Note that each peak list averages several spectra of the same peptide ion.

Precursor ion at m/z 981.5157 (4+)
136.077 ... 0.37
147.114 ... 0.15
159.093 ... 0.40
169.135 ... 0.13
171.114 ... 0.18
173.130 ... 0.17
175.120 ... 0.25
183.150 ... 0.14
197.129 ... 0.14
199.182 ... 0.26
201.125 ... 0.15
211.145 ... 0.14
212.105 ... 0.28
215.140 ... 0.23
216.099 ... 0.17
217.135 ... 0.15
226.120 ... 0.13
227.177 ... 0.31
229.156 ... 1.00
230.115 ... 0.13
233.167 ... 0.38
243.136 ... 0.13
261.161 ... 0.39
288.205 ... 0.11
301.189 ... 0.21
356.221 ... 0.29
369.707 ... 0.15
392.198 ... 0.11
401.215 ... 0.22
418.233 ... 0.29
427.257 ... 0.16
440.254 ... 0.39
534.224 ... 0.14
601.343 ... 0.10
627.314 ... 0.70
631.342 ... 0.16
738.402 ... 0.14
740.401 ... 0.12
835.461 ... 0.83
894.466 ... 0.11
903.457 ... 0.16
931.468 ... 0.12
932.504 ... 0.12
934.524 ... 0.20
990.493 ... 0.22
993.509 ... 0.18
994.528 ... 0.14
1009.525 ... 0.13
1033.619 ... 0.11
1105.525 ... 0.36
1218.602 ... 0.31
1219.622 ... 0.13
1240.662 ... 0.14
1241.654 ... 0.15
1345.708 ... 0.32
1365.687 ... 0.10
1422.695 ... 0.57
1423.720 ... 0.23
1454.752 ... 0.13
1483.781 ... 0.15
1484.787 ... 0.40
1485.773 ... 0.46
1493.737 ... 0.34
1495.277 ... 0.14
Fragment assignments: {"y1 +R": 175.120, "y2 +L": 288.205, "y5 +QAN": 601.343, "y6 +H": 738.402, "y6++": 369.707, "y7 +P": 835.461, "y7++": 418.233, "b2 +VA": 171.114, "b10": 1033.619, "b25++": 1345.708, "b27++ +WL": 1495.277, "imm W": 159.093}
Putative peptide: VAVTELAHIVDETLAAN[+0.9840]NLDRSQLDWLVPHQANLR
Conf.: 0.45
Competing matches: VAVTELAHIVDETLAANN[+0.9840]LDRSQLDWLVPHQANLR 0.45
Organism: Escherichia coli

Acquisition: Species: Escherichia coli. Fragmentation method: HCD.